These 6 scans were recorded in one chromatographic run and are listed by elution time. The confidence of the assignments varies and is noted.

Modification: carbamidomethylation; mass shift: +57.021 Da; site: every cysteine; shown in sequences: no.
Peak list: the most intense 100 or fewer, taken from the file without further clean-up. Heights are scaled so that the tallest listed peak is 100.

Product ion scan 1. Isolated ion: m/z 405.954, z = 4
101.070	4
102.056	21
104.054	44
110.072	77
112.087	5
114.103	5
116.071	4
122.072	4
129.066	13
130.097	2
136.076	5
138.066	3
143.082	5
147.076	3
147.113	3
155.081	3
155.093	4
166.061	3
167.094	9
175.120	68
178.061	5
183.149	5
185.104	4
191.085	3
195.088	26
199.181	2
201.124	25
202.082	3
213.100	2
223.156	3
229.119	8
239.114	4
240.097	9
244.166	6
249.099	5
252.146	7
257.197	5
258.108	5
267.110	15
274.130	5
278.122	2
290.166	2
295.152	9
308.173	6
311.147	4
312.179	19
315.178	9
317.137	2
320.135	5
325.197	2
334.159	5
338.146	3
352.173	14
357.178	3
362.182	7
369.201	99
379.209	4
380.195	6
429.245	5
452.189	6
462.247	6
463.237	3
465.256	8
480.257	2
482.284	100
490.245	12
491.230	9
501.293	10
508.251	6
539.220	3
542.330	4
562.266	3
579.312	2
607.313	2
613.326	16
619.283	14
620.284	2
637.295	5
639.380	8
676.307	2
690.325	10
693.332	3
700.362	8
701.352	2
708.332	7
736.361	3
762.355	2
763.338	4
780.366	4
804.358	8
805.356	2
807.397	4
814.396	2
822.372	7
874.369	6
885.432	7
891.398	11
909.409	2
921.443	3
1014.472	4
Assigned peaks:
| m/z | ion |
|---|---|
| 101.070 | immonium Q |
| 102.056 | immonium E |
| 104.054 | immonium M |
| 110.072 | immonium H |
| 112.087 | immonium R-NH3 |
| 167.094 | int(GH-CO) |
| 175.120 | y(1) |
| 185.104 | y(3)²⁺ |
| 195.088 | int(GH) |
| 201.124 | a(2) |
| 202.082 | int(NS) |
| 229.119 | b(2) |
| 239.114 | int(HE-CO) |
| 240.097 | int(EQ-H2O) |
| 249.099 | int(HE-H2O) |
| 258.108 | int(EQ) |
| 267.110 | int(HE) |
| 295.152 | y(2)-NH3 |
| 308.173 | int(LGH) |
| 312.179 | y(2) |
| 320.135 | int(HEA-H2O) |
| 338.146 | int(HEA) |
| 352.173 | y(3)-NH3 |
| 357.178 | b(3) |
| 362.182 | int(LHE-H2O) |
| 369.201 | y(3) |
| 379.209 | int(QLH) |
| 380.195 | int(LHE) |
| 452.189 | int(HEAN) |
| 465.256 | y(4)-NH3 |
| 482.284 | y(4) |
| 508.251 | int(EQLH) |
| 613.326 | y(5) |
| 700.362 | y(6) |
| 736.361 | b(6) |
| 807.397 | b(7) |
| 814.396 | y(7) |
| 885.432 | y(8) |
| 921.443 | b(8) |
| 1014.472 | y(9) |
Sequence: VEQLHEANSMLGHR [0.99]
Calculated monoisotopic mass: 1619.7838 Da | Explained intensity: 70%

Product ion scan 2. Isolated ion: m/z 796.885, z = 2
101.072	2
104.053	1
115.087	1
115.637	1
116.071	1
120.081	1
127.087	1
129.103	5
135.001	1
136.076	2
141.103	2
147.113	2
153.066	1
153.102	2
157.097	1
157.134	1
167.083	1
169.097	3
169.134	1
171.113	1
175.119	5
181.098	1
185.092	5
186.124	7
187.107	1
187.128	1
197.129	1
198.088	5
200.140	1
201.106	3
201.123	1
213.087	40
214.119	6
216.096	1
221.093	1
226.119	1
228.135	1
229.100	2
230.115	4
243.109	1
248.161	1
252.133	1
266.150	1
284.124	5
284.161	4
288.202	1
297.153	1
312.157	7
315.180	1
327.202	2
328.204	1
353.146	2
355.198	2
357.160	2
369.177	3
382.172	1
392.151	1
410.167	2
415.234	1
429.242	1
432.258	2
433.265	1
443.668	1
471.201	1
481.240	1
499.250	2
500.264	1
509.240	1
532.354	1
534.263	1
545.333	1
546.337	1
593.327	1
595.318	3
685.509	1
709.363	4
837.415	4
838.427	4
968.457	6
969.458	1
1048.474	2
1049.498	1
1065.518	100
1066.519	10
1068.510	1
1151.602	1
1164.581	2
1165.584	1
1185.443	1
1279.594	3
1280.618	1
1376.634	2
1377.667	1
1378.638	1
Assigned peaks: none
Sequence: unidentified

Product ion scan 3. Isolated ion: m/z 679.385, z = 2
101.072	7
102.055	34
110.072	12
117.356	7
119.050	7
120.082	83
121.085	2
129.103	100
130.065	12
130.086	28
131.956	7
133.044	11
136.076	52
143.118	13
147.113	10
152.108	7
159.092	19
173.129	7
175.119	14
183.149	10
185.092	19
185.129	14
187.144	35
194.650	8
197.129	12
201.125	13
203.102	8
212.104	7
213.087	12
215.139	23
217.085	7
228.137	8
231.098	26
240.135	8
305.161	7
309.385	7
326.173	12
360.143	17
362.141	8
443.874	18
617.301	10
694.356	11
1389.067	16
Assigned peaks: none
Sequence: unassigned

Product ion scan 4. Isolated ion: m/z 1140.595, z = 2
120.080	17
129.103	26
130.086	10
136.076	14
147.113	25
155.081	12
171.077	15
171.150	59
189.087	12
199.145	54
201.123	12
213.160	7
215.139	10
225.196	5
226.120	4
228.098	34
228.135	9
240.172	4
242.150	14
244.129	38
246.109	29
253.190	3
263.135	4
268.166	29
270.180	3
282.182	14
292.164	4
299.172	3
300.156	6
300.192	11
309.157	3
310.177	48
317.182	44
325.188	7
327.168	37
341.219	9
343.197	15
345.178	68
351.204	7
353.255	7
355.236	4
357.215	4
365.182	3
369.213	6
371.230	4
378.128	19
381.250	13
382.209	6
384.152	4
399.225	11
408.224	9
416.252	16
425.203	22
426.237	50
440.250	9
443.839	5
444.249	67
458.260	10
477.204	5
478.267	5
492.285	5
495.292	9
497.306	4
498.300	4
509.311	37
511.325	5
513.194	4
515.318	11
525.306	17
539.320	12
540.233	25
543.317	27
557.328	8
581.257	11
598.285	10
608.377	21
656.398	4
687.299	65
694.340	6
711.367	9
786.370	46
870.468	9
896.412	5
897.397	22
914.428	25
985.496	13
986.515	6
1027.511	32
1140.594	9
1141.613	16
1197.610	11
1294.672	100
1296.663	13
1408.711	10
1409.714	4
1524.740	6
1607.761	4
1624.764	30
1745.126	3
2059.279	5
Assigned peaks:
| m/z | ion |
|---|---|
| 120.080 | immonium F |
| 129.103 | y(1)-H2O |
| 130.086 | y(1)-NH3 |
| 136.076 | immonium Y |
| 147.113 | y(1) |
| 155.081 | int(PG) |
| 171.077 | int(TS-H2O) |
| 171.150 | a(2) |
| 189.087 | int(TS) |
| 199.145 | b(2) |
| 201.123 | int(VT) |
| 213.160 | int(VI) |
| 215.139 | int(IT) |
| 226.120 | int(SGV-H2O) |
| 228.098 | int(TSG-H2O) |
| 228.135 | int(QV) |
| 242.150 | int(LQ) |
| 244.129 | int(SGV) |
| 246.109 | int(TSG) |
| 268.166 | int(PGL) |
| 270.180 | int(GVI) |
| 282.182 | b(3)-H2O |
| 292.164 | y(2)-H2O |
| 300.192 | b(3) |
| 310.177 | y(2) |
| 341.219 | int(LQV) |
| 345.178 | int(VTSG) |
| 355.236 | int(LLQ) |
| 357.215 | int(SGVI) |
| 369.213 | b(4)-H2O |
| 371.230 | int(GVIT) |
| 378.128 | int(FDD) |
| 381.250 | int(PGLL) |
| 382.209 | int(NPGL) |
| 384.152 | int(DNPG) |
| 416.252 | a(5) |
| 425.203 | y(3) |
| 426.237 | b(5)-H2O |
| 444.249 | b(5) |
| 509.311 | int(PGLLQ) |
| 515.318 | a(6) |
| 525.306 | b(6)-H2O |
| 540.233 | y(4) |
| 543.317 | b(6) |
| 608.377 | int(PGLLQV) |
| 656.398 | b(7) |
| 687.299 | y(5) |
| 786.370 | y(6) |
| 896.412 | y(7)-H2O |
| 897.397 | y(7)-NH3 |
| 914.428 | y(7) |
| 986.515 | b(10) |
| 1027.511 | y(8) |
| 1140.594 | p²⁺ |
| 1197.610 | y(10) |
| 1294.672 | y(11) |
| 1408.711 | y(12) |
| 1409.714 | y(12) 13C |
| 1607.761 | y(14)-NH3 |
Sequence: VVTSGVITDNPGLLQVFDDYK [0.99]
Calculated monoisotopic mass: 2279.1685 Da | Explained intensity: 77%

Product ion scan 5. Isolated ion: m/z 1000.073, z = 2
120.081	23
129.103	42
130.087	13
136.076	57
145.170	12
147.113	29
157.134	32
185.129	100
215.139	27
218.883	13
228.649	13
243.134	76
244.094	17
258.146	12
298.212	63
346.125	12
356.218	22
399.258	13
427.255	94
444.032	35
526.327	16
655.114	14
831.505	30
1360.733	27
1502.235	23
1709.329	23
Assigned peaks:
| m/z | ion |
|---|---|
| 129.103 | y(1)-H2O |
| 130.087 | y(1)-NH3 |
| 147.113 | y(1) |
| 157.134 | a(2) |
| 185.129 | b(2) |
| 215.139 | int(TL) |
| 243.134 | int(LE) |
| 244.094 | int(EN) |
| 258.146 | int(KE) |
| 298.212 | b(3) |
| 346.125 | int(TED) |
| 356.218 | int(LLE) |
| 399.258 | a(4) |
| 427.255 | b(4) |
| 831.505 | y(7) |
| 1360.733 | y(12) |
Sequence: ALLELVTEDLAKENVTLK [0.90]
Calculated monoisotopic mass: 1998.1249 Da | Explained intensity: 73%

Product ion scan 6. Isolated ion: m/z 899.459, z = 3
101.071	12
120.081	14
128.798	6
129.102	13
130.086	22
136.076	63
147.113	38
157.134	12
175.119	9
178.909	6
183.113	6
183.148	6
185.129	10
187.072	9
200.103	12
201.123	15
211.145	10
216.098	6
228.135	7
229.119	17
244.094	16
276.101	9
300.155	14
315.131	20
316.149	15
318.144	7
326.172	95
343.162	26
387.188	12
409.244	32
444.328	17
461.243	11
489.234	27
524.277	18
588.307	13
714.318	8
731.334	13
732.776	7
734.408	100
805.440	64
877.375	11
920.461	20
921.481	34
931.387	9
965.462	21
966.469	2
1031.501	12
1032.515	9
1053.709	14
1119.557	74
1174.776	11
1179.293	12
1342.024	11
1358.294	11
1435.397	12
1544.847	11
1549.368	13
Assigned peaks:
| m/z | ion |
|---|---|
| 101.071 | immonium Q |
| 129.102 | y(1)-H2O |
| 130.086 | y(1)-NH3 |
| 136.076 | immonium Y |
| 147.113 | y(1) |
| 157.134 | int(AL-CO) |
| 183.148 | int(PL-CO) |
| 185.129 | int(AL) |
| 187.072 | int(DA) |
| 200.103 | int(AQ) |
| 201.123 | a(2) |
| 211.145 | int(PL) |
| 216.098 | int(QD-CO) |
| 228.135 | int(NL) |
| 229.119 | b(2) |
| 244.094 | int(QD) |
| 276.101 | int(GM[+15.9949]A) |
| 300.155 | int(LDA) |
| 315.131 | int(AQD) |
| 316.149 | int(SLD) |
| 326.172 | int(PLD) |
| 343.162 | b(3) |
| 387.188 | int(ASLD) |
| 409.244 | y(3) |
| 489.234 | int(PLDY) |
| 524.277 | y(4) |
| 714.318 | b(7)-NH3 |
| 731.334 | b(7) |
| 734.408 | y(6) |
| 805.440 | y(7) |
| 877.375 | b(8)-NH3 |
| 920.461 | y(8) |
| 1031.501 | y(9)-NH3 |
| 1119.557 | y(10) |
Sequence: IDNLGM[+15.9949]AYASLDALIAQDAPLDYVK [0.90]
Calculated monoisotopic mass: 2695.3415 Da | Explained intensity: 76%

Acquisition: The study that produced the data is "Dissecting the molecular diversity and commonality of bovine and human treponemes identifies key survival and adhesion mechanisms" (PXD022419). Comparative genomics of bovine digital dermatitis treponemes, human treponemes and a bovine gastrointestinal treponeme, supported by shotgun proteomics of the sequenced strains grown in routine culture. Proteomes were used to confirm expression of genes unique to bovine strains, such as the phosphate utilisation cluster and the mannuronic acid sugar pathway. For digestion, trypsin was used. Data were collected on Q Exactive.